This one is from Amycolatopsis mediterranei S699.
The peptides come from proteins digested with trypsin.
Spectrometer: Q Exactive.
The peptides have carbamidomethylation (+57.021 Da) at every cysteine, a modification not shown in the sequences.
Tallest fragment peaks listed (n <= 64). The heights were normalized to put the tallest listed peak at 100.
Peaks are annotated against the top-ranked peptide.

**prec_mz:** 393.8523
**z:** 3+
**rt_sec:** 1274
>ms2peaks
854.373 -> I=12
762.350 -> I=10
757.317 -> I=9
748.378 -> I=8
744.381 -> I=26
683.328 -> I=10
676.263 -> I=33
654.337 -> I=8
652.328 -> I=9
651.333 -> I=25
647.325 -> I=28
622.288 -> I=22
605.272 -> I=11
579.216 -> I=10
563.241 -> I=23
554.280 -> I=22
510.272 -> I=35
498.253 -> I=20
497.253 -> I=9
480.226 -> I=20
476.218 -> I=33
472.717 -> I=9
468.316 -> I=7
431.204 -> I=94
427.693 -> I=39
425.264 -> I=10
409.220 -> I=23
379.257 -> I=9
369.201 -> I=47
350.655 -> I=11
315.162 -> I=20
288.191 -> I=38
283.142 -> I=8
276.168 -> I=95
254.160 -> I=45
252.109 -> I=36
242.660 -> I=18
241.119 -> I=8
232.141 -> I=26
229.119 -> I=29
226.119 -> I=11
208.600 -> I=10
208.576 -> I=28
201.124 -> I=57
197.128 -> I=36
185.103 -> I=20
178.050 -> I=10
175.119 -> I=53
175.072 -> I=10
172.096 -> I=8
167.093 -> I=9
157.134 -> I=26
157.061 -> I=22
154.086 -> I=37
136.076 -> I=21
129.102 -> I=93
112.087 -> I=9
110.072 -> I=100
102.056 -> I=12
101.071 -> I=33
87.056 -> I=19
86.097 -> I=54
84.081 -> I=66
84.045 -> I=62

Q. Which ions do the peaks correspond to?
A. 84.045 imm E-H2O | 102.056 imm E | 110.072 imm H | 112.087 imm R-NH3 | 175.119 y1 | 201.124 a2 | 229.119 b2 | 252.109 internal-GHG | 276.168 y2 | 350.655 y6++ | 427.693 y8++ | 476.218 y9++ | 563.241 y5 | 579.216 internal-PGHGDD | 757.317 y7 | 854.373 y8

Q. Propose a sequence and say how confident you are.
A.
* VEPPGHGDDTR: almost certain

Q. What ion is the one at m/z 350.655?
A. mz=350.655; ion=y6++; description=the last 6 residues (HGDDTR), charge 2+

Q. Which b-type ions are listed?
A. b2.

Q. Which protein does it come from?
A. Acyl-CoA transferase/carnitine dehydratase (RAM_40365, A0A9R0P5E6), residues 39 to 49.

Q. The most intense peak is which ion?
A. mz=110.072; ion=imm H; description=the immonium ion of histidine